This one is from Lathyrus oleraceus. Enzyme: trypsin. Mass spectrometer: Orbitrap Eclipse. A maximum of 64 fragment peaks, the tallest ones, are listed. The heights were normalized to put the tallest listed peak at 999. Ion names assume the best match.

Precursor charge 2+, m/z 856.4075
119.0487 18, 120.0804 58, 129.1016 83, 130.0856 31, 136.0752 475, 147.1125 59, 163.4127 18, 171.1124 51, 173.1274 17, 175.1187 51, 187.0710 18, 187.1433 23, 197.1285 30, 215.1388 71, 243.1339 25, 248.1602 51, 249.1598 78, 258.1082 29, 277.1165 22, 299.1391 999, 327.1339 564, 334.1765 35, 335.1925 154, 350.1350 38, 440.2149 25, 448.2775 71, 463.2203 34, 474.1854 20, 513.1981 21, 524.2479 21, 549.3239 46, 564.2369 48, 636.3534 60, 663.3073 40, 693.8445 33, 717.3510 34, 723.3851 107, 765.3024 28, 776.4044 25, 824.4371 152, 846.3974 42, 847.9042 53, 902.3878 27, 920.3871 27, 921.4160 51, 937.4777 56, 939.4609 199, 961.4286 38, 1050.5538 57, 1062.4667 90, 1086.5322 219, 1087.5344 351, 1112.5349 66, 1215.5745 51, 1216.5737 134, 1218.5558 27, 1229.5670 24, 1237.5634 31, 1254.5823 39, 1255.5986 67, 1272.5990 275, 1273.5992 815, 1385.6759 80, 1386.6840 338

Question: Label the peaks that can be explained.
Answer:
- 147.11: y1 +K
- 248.16: y2 +T
- 335.19: y3 +S
- 448.28: y4 +I
- 549.32: y5 +T
- 636.35: y6 +S
- 723.39: y7 +S
- 824.44: y8 +T
- 939.46: y9 +D
- 1086.53: y10 +F
- 1215.57: y11 +E
- 1272.60: y12 +G
- 1385.68: y13 +I
- 327.13: b2 +YY
- 440.21: b3 +I
- 129.10: y1-H2O
- 130.09: y1-NH3
- 1254.58: y12-H2O
- 299.14: a2
- 171.11: int. IG
- 187.07: int. GE
- 187.14: int. TI-CO
- 197.13: int. TI-H2O
- 215.14: int. TI
- 277.12: int. EF
- 334.18: int. YIG
- 463.22: int. YIGE
- 120.08: F immonium
- 136.08: Y immonium

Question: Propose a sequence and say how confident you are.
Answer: YYIGEFDTSSTISTK (99%)

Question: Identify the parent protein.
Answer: Cytochrome b5 heme-binding domain-containing protein (KIW84_023866, A0A9D5B8L1, Pisum sativum), residues 120 to 134.

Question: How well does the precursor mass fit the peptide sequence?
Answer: The calculated m/z comes out at 856.4067, for an error of +0.9 ppm.

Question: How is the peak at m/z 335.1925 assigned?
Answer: m/z 335.1925 is identified as y3, representing the last 3 residues (STK), charge 1+.